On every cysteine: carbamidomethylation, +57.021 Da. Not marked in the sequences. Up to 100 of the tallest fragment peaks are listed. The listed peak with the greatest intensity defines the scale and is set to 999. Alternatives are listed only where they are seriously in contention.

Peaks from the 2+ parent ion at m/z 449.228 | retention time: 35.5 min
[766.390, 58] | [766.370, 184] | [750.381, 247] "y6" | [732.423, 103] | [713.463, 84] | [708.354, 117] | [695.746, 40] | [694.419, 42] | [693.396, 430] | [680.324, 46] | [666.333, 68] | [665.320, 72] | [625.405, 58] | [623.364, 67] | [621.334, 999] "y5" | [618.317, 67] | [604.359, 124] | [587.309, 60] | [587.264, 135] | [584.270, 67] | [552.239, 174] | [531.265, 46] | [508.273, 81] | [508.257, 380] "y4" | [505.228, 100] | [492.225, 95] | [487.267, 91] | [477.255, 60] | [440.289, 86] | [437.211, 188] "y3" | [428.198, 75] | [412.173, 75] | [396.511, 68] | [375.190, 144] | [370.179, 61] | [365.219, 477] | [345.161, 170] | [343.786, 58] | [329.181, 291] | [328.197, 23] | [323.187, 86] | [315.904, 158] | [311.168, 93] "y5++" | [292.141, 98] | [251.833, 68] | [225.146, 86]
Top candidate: FEIAFDR
Estimated probability: 0.95
Could also be: n/a
Modifications: none
Calculated monoisotopic mass: 896.4392 Da
Bond coverage: 4 of 6
From protein: DNA polymerase III subunit delta (BruAb1_2032, Q57AK1)
Residues: 232-238
Order not fixed by the main ion series: F5-R7

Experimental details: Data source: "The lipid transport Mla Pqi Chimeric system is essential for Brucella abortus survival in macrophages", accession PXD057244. Origin (species): Brucella abortus. The study characterises Mpc, a lipid transport complex with homology to the Mla and Pqi systems, in Brucella abortus, looking at its roles in envelope stress tolerance, macrophage survival and outer membrane vesicle lipid composition. This proteomics dataset is a Strep-tag pull-down of MpcA from a strain carrying chromosomal MpcA-StrepTag, used to identify its interaction partners. Conditions of this sample: material: cell lysate; extract: Strep-tag affinity pull-down of MpcA (MagStrep XT beads). The digest was prepared with trypsin. Which instrument? timsTOF Pro.